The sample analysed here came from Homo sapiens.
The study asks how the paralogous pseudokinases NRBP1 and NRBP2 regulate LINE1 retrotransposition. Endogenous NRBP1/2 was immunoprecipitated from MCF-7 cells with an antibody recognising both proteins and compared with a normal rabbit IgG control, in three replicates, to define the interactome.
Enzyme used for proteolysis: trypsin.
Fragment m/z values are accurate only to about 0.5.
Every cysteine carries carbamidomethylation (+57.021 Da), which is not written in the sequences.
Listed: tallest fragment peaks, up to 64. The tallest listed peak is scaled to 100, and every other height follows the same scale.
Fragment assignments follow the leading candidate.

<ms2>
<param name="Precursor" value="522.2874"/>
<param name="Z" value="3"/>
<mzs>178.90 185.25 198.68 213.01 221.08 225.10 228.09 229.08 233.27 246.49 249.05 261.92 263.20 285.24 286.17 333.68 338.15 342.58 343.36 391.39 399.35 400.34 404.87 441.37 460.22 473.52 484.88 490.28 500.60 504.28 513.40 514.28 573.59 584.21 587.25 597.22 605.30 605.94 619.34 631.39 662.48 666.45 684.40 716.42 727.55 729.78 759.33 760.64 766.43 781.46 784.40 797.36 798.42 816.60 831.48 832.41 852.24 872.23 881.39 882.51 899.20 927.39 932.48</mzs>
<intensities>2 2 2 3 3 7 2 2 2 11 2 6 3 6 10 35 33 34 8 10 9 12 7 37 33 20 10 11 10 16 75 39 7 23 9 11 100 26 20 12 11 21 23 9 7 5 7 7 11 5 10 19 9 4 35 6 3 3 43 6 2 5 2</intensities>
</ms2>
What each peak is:
y2: 286.17
y3: 399.35
y5: 587.25
y6: 684.40
y7 2+: 400.34
b2: 225.10
b3: 338.15
b6: 619.34
b7: 766.43
b8: 881.39
b8 2+: 441.37
b11 2+: 584.21
y6-H2O: 666.45
y7-H2O: 781.46
y7-H2O 2+: 391.39
b12-H2O 2+: 631.39
b8 M+1: 882.51
Peptide candidates: {"SHIPLAFDPTSIPR[+14.0157]": 0.85}
Mods: methylation on R14; Elemental formula: C72H113N19O20; Theoretical neutral mass: 1563.8409 Da; Error: -0.4 ppm; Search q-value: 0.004; Source protein: Nuclear receptor corepressor 2 (NCOR2, Q9Y618); Location: 1626-1639; Organism: Homo sapiens; Measured neutral mass: 1563.840 Da; Order not fixed by the main ion series: S1-H2, P4-A6, T10-S11, P13-R14